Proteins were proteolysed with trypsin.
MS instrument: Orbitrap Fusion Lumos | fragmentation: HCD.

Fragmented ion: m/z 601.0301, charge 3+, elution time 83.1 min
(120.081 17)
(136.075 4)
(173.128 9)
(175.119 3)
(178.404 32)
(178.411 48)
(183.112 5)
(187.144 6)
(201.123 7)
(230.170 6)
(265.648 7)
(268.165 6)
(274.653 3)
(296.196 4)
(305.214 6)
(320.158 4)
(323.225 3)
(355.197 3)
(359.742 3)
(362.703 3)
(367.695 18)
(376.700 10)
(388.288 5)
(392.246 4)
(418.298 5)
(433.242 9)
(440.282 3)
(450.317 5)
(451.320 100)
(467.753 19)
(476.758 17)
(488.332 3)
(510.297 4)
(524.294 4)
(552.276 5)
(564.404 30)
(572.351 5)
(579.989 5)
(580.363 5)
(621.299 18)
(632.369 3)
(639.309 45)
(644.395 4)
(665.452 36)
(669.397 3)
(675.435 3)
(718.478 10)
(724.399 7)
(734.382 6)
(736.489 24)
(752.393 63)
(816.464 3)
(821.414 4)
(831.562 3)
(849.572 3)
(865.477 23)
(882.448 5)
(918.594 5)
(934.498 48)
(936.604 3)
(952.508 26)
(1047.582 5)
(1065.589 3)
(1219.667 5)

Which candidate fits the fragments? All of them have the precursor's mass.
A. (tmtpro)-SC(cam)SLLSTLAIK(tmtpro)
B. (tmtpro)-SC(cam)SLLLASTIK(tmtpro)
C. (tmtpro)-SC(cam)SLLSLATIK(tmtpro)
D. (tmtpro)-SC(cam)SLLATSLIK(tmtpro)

Candidate C, (tmtpro)-SC(cam)SLLSLATIK(tmtpro). The b and y ions that match come to 10 for A, 9 for B, 13 for C and 8 for D.

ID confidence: 99%
Assignments:
* 173.128 = int(SL-28)
* 183.112 = int(SL-18)
* 201.123 = int(SL)
* 305.214 = whole tag
* 359.742 = y4-18^2
* 392.246 = b1
* 451.320 = y1
* 552.276 = b2
* 564.404 = y2
* 621.299 = b3-18
* 639.309 = b3
* 665.452 = y3
* 718.478 = y4-18
* 724.399 = a4
* 734.382 = b4-18
* 736.489 = y4
* 752.393 = b4
* 831.562 = y5-18
* 849.572 = y5
* 865.477 = b5
* 918.594 = y6-18
* 934.498 = b6-18
* 936.604 = y6
* 952.508 = b6
* 1047.582 = b7-18
* 1065.589 = b7
* 1219.667 = b9-18